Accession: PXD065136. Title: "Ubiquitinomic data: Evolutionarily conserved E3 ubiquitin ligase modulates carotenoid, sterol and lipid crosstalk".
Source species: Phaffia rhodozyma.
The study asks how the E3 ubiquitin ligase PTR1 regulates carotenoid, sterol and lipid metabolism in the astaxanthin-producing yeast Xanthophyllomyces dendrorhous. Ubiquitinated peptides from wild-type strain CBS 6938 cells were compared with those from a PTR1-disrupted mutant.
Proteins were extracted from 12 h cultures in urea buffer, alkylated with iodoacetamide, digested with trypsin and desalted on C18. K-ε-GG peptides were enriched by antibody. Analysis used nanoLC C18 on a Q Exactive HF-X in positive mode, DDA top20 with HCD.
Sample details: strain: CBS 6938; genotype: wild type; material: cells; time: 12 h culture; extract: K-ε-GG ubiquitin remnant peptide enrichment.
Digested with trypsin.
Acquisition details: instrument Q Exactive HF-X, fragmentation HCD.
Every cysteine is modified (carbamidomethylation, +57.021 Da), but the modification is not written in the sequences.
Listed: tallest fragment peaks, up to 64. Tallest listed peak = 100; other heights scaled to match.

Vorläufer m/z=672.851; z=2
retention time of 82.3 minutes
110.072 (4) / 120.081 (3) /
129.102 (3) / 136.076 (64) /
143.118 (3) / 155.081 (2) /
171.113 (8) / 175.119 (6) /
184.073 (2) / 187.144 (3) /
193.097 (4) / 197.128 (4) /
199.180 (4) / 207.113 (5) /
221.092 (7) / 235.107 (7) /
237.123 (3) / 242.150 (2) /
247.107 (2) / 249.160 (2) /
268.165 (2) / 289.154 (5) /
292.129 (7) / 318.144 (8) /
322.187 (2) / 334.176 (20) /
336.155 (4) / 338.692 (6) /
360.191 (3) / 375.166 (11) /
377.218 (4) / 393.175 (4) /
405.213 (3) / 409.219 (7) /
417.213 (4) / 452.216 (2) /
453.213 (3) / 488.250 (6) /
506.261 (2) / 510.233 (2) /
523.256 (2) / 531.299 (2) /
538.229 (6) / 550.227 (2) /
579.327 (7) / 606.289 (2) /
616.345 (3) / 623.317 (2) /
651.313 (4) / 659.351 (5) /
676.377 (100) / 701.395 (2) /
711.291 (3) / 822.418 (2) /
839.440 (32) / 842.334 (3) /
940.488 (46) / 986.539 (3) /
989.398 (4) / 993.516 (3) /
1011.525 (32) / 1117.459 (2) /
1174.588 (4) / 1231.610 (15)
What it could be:
  IGYATYPGISFR (prob. 99%)
Modified residues: none
Intensity explained: 82%
Precursor neutral mass: 1343.687 Da
Peak labels: 175.119 (y1 +R), 322.187 (y2 +F), 409.219 (y3 +S), 579.327 (y5 +GI), 676.377 (y6 +P), 338.692 (y6++), 839.440 (y7 +Y), 940.488 (y8 +T), 1011.525 (y9 +A), 1174.588 (y10 +Y), 1231.610 (y11 +G), 171.113 (b2 +IG), 334.176 (b3 +Y), 405.213 (b4 +A), 506.261 (b5 +T), 659.351 (y6-NH3), 822.418 (y7-NH3), 993.516 (y9-H2O), 488.250 (b5-H2O), 651.313 (b6-H2O), 143.118 (a2), 377.218 (a4), 155.081 (internal PG), 193.097 (internal GY-CO), 207.113 (internal YA-CO), 221.092 (internal GY), 235.107 (internal YA), 268.165 (internal PGI), 292.129 (internal GYA), 318.144 (internal YPG), 336.155 (internal YAT), 393.175 (internal GYAT), 120.081 (F immonium), 136.076 (Y immonium)